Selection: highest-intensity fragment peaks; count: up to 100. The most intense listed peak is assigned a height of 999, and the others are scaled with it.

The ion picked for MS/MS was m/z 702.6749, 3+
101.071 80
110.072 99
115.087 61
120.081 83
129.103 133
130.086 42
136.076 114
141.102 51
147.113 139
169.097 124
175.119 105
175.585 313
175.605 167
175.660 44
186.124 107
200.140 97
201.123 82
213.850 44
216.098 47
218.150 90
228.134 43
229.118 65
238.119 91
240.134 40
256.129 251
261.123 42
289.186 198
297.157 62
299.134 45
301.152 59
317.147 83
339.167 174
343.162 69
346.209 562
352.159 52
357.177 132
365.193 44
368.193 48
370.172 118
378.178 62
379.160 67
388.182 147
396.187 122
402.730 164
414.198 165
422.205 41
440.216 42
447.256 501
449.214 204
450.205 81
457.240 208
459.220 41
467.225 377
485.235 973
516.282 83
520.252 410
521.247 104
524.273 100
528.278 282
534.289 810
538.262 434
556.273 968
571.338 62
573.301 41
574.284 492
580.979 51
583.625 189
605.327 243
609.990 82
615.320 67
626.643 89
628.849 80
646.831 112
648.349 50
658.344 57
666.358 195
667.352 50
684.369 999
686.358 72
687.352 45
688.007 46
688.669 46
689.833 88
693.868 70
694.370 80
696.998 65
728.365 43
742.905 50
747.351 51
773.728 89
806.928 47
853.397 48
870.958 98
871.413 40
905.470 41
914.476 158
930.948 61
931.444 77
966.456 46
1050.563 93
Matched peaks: 175.119 [y1 +R] | 402.730 [y6 2+] | 524.273 [y8 2+ +NE] | 689.833 [y11 2+ +AME] | 747.351 [y12 2+ +D] | 583.625 [y14 3+ +VR] | 229.118 [b2 +VE] | 728.365 [b6] | 966.456 [b16 2+] | 930.948 [y15-NH3 2+] | 521.247 [b9-H2O 2+] | 201.123 [a2] | 696.998 [parent-NH3 3+] | 101.071 [immonium Q] | 931.444 [y15-NH3 2+ 13C]
Candidate peptides:
1. VEEVRDAMENEMRTQLR (90%)
Formula: C84H144N28O31S2
Monoisotopic mass: 2104.9994 Da
Share of listed intensity explained: 9%
Bonds covered: 7 of 16
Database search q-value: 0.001
Protein: MICOS complex subunit Mic60 (Immt, Q8CAQ8)
Location: 467-483
Protein's organism: Mus musculus
Measured neutral mass: 2105.003 Da
Order not fixed by the main ion series: V1-E2, V4-R5, A7-E9, N10-E11, M12-L16

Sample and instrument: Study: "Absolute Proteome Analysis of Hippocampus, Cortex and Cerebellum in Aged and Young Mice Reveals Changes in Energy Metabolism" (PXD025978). The biological source of the sample is Mus musculus. Sample conditions: strain: C57BL/10J; extract: SDS lysate, MED FASP LysC and trypsin digest. Enzymatic digestion was performed using trypsin. Spectra from Q Exactive HF, fragmentation method HCD.